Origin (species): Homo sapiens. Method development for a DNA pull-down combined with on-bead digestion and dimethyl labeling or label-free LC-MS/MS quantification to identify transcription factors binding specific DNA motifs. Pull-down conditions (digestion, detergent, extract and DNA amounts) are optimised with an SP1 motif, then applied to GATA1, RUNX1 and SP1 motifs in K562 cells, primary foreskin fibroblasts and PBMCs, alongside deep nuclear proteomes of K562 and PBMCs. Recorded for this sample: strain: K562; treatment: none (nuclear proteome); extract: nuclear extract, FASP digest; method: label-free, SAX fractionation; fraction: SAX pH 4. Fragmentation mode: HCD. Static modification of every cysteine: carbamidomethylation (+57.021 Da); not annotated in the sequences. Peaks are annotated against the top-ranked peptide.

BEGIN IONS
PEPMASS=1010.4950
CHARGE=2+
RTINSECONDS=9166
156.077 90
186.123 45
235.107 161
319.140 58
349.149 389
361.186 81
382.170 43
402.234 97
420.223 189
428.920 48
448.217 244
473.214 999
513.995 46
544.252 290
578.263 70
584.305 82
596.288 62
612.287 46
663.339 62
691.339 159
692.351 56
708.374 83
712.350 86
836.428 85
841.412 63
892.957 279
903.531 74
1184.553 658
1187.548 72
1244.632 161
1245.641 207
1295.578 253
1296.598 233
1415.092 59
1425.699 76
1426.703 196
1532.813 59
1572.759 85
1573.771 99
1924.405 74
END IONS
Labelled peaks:
156.08 → y1
319.14 → y2
473.21 → y4
544.25 → y5
1184.55 → y11
1425.70 → y13
1572.76 → y14
235.11 → b2
349.15 → b3
448.22 → b4
708.37 → b6
836.43 → b7
1295.58 → y12-NH3
578.26 → b5-NH3
691.34 → b6-NH3
420.22 → a4
361.19 → int NVF
1573.77 → y14 M+1
Sequence: YANVFLQPVTDDIAPGYH
Certainty: 0.99
Alternatives: none close
Elemental formula: C94H134N22O28
Theoretical neutral mass: 2018.9738 Da
Precursor error: +0.8 ppm
Explained intensity: 65%
Precursor neutral mass: 2018.975 Da